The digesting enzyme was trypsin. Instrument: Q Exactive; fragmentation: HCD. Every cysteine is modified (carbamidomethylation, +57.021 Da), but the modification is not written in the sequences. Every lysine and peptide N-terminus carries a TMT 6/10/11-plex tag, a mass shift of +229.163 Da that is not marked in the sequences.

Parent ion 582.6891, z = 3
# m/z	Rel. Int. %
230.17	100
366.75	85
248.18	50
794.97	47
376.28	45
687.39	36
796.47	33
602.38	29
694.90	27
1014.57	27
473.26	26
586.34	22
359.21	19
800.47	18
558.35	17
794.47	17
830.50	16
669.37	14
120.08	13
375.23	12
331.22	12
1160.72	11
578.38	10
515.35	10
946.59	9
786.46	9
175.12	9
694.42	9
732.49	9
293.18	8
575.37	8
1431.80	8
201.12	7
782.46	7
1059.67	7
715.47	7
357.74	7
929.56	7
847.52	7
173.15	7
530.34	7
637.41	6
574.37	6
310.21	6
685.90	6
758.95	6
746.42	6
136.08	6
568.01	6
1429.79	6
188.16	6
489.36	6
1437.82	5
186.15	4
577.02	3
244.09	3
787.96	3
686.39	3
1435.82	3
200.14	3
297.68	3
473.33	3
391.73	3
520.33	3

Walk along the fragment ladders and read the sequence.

Precursor: m/z 582.6891; charge: 3+; neutral mass: 1745.045 Da.

We read the y series from the C-terminus, starting from water plus a proton (19.018):
y1 376.28: +357.26 = K(+229.16)
y ion 732.49: +356.21 = an unread stretch
y ion 847.52: +115.03 = D
y ion 946.59: +99.07 = V
y ion 1059.67: +113.08 = L/I
y ion 1160.72: +101.05 = T
From: last y ion; to: whole peptide (MH+); difference: 585.33 = an unread stretch

b ions read from the N-terminal end; the starting point is a proton (1.007):
b1 359.21: +358.20 = E with the terminal +229.16
b2 473.26: +114.05 = N
b3 586.34: +113.08 = L/I
b4 687.39: +101.05 = T
b5 800.47: +113.08 = L/I
b7 1014.57: +214.10 = a gap that fits D + V (order open)

That gives ENLTLVD[356.21 Da]K; these steps do not settle the rest. Leu and Ile weigh the same, so both are written L.

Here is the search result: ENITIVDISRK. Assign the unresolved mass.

Gap 356.21 -> ISR (356.217)
Calculated mass 1745.045 Da; observed 1745.045 Da.

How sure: 99%
Labelled peaks: 230.17: intact tag, 366.75: y4(2+), 376.28: y1, 687.39: b4, 602.38: y3-NH3, 1014.57: b7, 473.26: b2, 586.34: b3, 359.21: b1, 800.47: b5, 558.35: a3, 830.50: y5-NH3, 669.37: b4-H2O, 331.22: a1, 1160.72: y8, 515.35: y2-NH3, 946.59: y6, 694.42: y10(2+), 732.49: y4, 201.12: internal IS, 782.46: b5-H2O, 1059.67: y7, 715.47: y4-NH3, 357.74: y4-H2O(2+), 929.56: y6-NH3, 847.52: y5, 530.34: y7(2+), 637.41: y9(2+), 310.21: y3(2+), 685.90: b10(2+), 577.02: precursor-NH3(3+)